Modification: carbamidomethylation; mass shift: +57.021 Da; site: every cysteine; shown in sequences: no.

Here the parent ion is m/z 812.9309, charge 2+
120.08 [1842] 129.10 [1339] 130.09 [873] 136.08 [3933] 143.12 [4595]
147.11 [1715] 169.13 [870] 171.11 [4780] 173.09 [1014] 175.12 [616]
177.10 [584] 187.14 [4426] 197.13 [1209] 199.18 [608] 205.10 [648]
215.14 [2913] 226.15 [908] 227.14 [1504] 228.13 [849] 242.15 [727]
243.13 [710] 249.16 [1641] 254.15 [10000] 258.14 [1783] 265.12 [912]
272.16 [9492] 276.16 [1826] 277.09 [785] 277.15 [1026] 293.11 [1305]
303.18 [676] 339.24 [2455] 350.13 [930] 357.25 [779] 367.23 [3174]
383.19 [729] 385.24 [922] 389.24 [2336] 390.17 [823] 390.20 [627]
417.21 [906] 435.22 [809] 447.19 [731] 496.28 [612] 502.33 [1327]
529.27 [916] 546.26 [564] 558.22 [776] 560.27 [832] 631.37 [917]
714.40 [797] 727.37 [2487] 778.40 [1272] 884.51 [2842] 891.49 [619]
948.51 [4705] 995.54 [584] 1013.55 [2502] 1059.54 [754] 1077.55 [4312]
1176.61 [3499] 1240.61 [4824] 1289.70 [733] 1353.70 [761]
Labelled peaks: 147.11 y1, 276.16 y2, 389.24 y3, 502.33 y4, 631.37 y5, 778.40 y6, 891.49 y7, 948.51 y8, 1077.55 y9, 1240.61 y10, 1353.70 y11, 171.11 b2, 272.16 b3, 385.24 b4, 129.10 y1-H2O, 130.09 y1-NH3, 258.14 y2-H2O, 714.40 y6-CH4SO, 884.51 y8-CH4SO, 1013.55 y9-CH4SO, 1059.54 y9-H2O, 1176.61 y10-CH4SO, 1289.70 y11-CH4SO, 254.15 b3-H2O, 367.23 b4-H2O, 143.12 a2, 357.25 a4, 187.14 int(LT-CO), 197.13 int(LT-H2O), 215.14 int(LT), 243.13 int(EL), 249.16 int(LY-CO), 265.12 int(YE-CO), 277.09 int(M(ox)E), 277.15 int(LY), 293.11 int(YE), 350.13 int(YEG), 390.17 int(LM(ox)E), 447.19 int(EGLM(ox)), 136.08 Y immonium
Rank 1: GLTLYEGLM(ox)ELLEK
Posterior probability: 99%
Molecular formula: C73H121N15O24S | Theoretical neutral mass: 1623.8430 Da | Error: +2.6 ppm | Matched intensity: 80% | From protein: Phosphoglucomutase (Cthe_1265, A3DEW8) | Position in protein: 437-450 | Organism: Acetivibrio thermocellus | Measured neutral mass: 1623.847 Da | Stretches of unproven order: G1-L2

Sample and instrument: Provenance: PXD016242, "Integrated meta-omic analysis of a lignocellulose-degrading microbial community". Peptides were produced with trypsin as the protease. Peptides were fragmented with HCD and the spectra were recorded on Q Exactive.